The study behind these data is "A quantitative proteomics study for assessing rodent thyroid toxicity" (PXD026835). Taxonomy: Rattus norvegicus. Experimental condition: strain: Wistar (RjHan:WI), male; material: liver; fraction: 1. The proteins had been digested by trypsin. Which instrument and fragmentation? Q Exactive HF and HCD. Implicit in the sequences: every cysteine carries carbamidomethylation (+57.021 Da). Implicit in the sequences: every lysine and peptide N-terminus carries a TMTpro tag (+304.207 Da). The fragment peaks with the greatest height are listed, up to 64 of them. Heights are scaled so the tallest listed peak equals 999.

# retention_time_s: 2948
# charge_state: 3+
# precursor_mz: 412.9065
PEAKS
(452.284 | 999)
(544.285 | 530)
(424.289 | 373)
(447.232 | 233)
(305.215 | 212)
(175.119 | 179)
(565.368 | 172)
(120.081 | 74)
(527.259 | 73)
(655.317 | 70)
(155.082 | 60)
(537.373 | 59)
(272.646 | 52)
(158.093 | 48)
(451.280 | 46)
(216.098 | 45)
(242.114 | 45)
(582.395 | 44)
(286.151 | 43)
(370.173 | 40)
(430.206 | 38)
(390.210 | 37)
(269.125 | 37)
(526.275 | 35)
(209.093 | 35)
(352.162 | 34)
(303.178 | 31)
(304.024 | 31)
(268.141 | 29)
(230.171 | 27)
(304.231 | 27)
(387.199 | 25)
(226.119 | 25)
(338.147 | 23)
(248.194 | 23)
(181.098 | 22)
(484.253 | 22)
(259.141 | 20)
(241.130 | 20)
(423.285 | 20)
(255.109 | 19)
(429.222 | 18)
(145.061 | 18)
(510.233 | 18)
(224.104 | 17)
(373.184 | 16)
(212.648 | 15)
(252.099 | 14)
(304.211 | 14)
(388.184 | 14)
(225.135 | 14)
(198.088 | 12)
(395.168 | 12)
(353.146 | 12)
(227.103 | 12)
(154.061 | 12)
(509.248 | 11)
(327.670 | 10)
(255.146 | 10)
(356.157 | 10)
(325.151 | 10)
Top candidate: FLQPGSQR, probability 99%
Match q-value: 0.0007
Precursor neutral mass: 1235.698 Da
What each peak is:
Imm-F: 120.08
internal GS: 145.06
internal PG: 155.08
y1-NH3: 158.09
y1: 175.12
internal SQ-H2O: 198.09
internal SQ: 216.10
internal PGS-H2O: 224.10
internal QP: 226.12
internal PGS: 242.11
y5++: 272.65
y2-NH3: 286.15
y2: 303.18
tag ion: 305.22
y6-H2O++: 327.67
internal QPGS: 370.17
y3-NH3: 373.18
y3: 390.21
a1: 424.29
y4-H2O: 429.22
y4-NH3: 430.21
y4: 447.23
b1: 452.28
y5-H2O: 526.28
y5-NH3: 527.26
a2: 537.37
y5: 544.29
b2: 565.37
y6-NH3: 655.32